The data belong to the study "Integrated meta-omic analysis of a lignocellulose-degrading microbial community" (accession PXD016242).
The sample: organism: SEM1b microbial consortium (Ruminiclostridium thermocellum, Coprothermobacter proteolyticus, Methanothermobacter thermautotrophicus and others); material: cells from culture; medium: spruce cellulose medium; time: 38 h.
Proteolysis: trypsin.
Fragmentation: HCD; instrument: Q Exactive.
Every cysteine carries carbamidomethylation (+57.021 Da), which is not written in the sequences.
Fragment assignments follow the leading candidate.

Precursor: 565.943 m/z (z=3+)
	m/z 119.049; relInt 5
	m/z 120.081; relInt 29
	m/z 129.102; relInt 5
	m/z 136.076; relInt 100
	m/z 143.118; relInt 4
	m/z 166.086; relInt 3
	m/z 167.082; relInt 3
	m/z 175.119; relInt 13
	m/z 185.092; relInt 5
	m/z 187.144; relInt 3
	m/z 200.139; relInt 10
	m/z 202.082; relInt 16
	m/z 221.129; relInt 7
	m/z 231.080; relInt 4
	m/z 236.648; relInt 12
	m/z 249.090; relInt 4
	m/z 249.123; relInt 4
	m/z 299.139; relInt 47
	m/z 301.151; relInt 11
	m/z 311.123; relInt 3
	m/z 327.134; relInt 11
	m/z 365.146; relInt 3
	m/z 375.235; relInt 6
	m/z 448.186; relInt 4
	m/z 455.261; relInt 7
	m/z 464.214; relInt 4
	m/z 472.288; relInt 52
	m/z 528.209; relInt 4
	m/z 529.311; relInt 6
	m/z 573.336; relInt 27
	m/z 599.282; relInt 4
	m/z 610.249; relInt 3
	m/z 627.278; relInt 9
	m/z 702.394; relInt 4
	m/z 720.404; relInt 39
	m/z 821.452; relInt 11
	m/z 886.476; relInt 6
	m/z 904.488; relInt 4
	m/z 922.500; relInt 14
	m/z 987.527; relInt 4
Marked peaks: y1 (175.12), y3 (375.24), y4 (472.29), y4(2+) (236.65), y5 (573.34), y6 (720.40), y7 (821.45), y8 (922.50), b2 (327.13), b4 (528.21), b5 (627.28), y4-NH3 (455.26), y6-H2O (702.39), y8-H2O (904.49), b5-NH3 (610.25), a2 (299.14), a5 (599.28), int. PS-H2O (167.08), int. PS (185.09), int. SN (202.08), int. TF-CO (221.13), int. M(+15.99)T-H2O (231.08), int. M(+15.99)T (249.09), int. TF (249.12), int. SNV (301.15), int. YSN (365.15), int. SNVM(+15.99) (448.19), int. YSNV (464.21), imm(F) (120.08), imm(Y) (136.08)
Candidates:
1. YYSNVM(+15.99)TTFTPSLR	near certain
Calculated monoisotopic mass: 1694.7974 Da
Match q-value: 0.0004
Protein match: Flavorubredoxin (SAMN05660923_02885, A0A1H3EFA0)
Location: 198-211
Measured neutral mass: 1694.807 Da
Order taken from the database: S3-N4, S12-L13